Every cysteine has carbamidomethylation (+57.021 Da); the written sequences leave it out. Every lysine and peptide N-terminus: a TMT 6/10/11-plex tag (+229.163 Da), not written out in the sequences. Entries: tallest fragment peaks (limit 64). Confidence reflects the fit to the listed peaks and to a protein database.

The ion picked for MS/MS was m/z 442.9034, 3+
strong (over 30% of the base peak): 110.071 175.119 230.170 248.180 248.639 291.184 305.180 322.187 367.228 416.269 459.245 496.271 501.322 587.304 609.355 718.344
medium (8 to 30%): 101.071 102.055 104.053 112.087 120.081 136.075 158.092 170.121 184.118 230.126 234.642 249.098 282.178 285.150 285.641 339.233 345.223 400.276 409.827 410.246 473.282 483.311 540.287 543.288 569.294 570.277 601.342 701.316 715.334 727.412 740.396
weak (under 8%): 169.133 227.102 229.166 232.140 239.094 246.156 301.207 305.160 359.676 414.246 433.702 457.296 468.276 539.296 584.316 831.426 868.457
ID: HELMQHFR (high)
PTMs: only the fixed ones | Elemental formula: C56[13C]4H92N17[15N]O14S | Monoisotopic mass: 1325.6866 Da | Precursor error: +1.4 ppm | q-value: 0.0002 | Precursor neutral mass: 1325.688 Da | Residues the ladder does not order: none
Matched peaks:
m/z 101.071: immonium Q
m/z 102.055: immonium E
m/z 104.053: immonium M
m/z 110.071: immonium H
m/z 112.087: immonium R-NH3
m/z 120.081: immonium F
m/z 158.092: y1-NH3
m/z 175.119: y1
m/z 184.118: b1++
m/z 230.126: y3++
m/z 230.170: whole tag
m/z 248.639: b2++
m/z 285.641: y4-NH3++
m/z 305.160: y2-NH3
m/z 305.180: b3++
m/z 322.187: y2
m/z 339.233: a1
m/z 359.676: y5++
m/z 367.228: b1
m/z 459.245: y3
m/z 468.276: a2
m/z 496.271: b2
m/z 569.294: y4-H2O
m/z 570.277: y4-NH3
m/z 587.304: y4
m/z 609.355: b3
m/z 701.316: y5-NH3
m/z 718.344: y5
m/z 740.396: b4
m/z 831.426: y6
m/z 868.457: b5

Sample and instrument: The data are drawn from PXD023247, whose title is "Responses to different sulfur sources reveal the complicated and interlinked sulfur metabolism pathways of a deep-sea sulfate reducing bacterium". Taxon: Oceanidesulfovibrio marinus. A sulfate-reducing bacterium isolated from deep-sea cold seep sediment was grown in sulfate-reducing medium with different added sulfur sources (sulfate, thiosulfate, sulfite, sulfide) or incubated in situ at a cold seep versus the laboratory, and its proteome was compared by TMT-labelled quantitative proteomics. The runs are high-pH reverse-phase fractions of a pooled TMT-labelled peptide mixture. Sample conditions: run type: fraction series; strain: CS1; material: cells. Digestion was done with trypsin. Spectra from Q Exactive Plus, fragmentation method HCD.